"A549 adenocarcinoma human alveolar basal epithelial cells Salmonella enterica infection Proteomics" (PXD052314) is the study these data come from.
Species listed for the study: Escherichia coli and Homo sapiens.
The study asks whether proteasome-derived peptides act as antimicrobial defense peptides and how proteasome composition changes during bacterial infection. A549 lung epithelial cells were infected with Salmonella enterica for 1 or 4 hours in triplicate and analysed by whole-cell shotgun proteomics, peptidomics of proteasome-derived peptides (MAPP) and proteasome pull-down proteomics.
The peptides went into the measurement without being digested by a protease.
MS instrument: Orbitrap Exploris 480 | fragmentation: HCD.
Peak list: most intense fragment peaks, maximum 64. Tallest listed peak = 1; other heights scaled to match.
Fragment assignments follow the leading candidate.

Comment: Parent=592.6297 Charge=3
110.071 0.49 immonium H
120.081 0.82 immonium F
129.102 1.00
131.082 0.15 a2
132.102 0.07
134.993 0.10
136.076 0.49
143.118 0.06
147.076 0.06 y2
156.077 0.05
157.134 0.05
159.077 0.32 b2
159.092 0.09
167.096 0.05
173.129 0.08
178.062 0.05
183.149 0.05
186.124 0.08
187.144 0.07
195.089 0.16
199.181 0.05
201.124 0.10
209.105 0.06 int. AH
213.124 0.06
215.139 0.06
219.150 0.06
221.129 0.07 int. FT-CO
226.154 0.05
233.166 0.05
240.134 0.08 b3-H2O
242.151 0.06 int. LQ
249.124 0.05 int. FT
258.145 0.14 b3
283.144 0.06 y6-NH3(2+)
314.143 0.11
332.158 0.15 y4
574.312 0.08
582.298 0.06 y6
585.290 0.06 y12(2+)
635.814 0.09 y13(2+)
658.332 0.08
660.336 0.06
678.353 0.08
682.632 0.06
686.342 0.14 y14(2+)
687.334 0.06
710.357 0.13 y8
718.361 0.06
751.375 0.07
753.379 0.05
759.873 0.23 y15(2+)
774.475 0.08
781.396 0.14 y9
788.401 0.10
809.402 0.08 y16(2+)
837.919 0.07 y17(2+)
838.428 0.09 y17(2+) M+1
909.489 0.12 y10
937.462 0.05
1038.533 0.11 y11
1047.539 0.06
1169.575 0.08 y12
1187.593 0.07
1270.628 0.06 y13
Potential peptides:
1. TGVFTTMEKAGAHLQGGA (confidence 0.99)
Modified residues: none
Calculated monoisotopic mass: 1774.8672 Da
Error: +0.0 ppm
From protein: Glyceraldehyde-3-phosphate dehydrogenase (GAPDH, P04406)
Species: Homo sapiens